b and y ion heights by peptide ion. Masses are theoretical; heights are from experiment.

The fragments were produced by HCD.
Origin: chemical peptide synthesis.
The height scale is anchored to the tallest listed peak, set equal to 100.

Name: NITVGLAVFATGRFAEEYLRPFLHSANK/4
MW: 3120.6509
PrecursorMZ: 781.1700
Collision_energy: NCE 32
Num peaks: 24
147.113 16 y1
228.134 67 b2
261.156 20 y2
329.182 22 b3
332.193 10 y3
419.225 12 y4
428.250 4 b4
485.272 4 b5
556.284 8 y5
673.372 4 y11^2+
736.383 4 y19^3+
785.406 8 y20^3+
816.436 5 y7
818.429 12 y21^3+
898.810 51 y24^3+
913.489 6 y8
931.833 34 y25^3+
954.508 8 b26^3+
965.515 100 y26^3+
970.499 5 b18^2+
1069.590 6 y9
1177.606 7 y20^2+
1262.658 9 y22^2+
1347.711 7 y24^2+

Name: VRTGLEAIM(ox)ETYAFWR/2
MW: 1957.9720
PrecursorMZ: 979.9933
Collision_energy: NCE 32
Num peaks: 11
175.119 100 y1
256.177 14 b2
361.198 16 y2
579.304 13 y4
656.373 50 b6
742.367 23 y5
843.415 31 y6
972.457 79 y7
1119.493 20 y8
1303.614 15 y10
1598.788 18 b14

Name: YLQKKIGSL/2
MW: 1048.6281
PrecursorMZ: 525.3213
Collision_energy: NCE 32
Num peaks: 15
132.102 38 y1
219.134 23 y2
277.155 51 b2
387.248 23 y7^2+
387.747 11 b6^2+
389.239 7 y4
405.213 8 b3
416.258 6 b7^2+
443.790 80 y8^2+
517.334 56 y5
645.429 100 y6
661.403 10 b5
773.488 94 y7
774.487 42 b6
886.572 16 y8

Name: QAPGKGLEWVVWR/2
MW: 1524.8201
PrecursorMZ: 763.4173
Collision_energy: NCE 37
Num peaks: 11
175.119 42 y1
361.198 23 y2
460.267 16 y3
559.335 15 y4
663.870 23 y11^2+
745.414 40 y5
874.457 20 y6
987.541 9 y7
1044.562 100 y8
1229.679 25 y10
1326.732 70 y11

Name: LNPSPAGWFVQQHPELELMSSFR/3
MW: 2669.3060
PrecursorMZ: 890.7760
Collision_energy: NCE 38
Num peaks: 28
175.119 12 y1
228.134 41 b2
322.187 2 y2
325.187 5 b3
409.219 4 y3
496.251 11 y4
604.803 4 y10^2+
627.292 9 y5
673.332 6 y11^2+
740.376 15 y6
801.391 3 y13^2+
850.925 4 y14^2+
869.419 11 y7
924.459 10 y15^2+
970.478 1 b9
982.503 14 y8
1017.499 4 y16^2+
1046.010 6 y17^2+
1081.528 6 y18^2+
1111.545 9 y9
1130.054 5 y19^2+
1173.570 2 y20^2+
1208.598 100 y10
1345.657 29 y11
1473.715 11 y12
1601.774 12 y13
1700.842 5 y14
1847.911 3 y15

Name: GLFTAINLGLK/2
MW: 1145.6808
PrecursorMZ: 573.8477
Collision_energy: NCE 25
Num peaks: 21
147.113 6 y1
171.113 32 b2
260.197 4 y2
317.218 11 y3
318.181 28 b3
329.218 1 y6^2+
364.737 1 y7^2+
415.261 4 y8^2+
419.229 18 b4
430.302 6 y4
488.795 72 y9^2+
490.266 12 b5
544.345 29 y5
603.350 3 b6
657.429 74 y6
717.393 1 b7
728.466 90 y7
829.514 100 y8
887.499 1 b9
976.583 45 y9
1000.583 1 b10

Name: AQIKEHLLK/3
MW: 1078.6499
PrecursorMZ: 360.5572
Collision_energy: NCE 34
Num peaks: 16
147.113 100 y1
200.103 48 b2
255.674 7 y4^2+
260.197 53 y2
313.187 2 b3
320.195 1 y5^2+
354.195 4 b6^2+
373.281 32 y3
384.242 20 y6^2+
440.784 7 y7^2+
441.282 4 b4
510.340 31 y4
570.325 5 b5
639.382 43 y5
707.383 7 b6
767.477 39 y6